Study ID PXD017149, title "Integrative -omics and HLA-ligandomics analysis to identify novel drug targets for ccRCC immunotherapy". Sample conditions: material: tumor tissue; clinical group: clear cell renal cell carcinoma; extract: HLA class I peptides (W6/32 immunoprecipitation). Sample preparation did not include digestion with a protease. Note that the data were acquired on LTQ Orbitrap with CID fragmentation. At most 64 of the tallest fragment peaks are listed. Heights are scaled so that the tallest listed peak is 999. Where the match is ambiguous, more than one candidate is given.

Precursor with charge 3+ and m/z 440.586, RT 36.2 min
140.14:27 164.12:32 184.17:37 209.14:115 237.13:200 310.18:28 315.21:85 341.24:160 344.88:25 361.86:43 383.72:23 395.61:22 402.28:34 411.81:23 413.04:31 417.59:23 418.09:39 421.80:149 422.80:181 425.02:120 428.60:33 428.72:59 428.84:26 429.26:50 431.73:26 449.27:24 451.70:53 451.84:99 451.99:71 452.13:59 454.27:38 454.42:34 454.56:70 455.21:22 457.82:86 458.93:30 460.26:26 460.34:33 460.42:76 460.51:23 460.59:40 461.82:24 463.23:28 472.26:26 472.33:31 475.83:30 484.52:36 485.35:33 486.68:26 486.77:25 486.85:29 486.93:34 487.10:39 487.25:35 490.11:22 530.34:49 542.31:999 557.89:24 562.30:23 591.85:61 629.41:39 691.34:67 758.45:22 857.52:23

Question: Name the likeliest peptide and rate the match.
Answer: HVPEVEVQVKR (secure)

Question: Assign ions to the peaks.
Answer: 542.31: y9^2, 237.13: b2, 209.14: a2, 315.21: y5^2, 691.34: b6, 591.85: y10^2, 429.26: y7^2, 530.34: y4, 629.41: y5, 402.28: y3, 463.23: b4, 857.52: y7, 562.30: b5, 455.21: internal-PEVE, 758.45: y6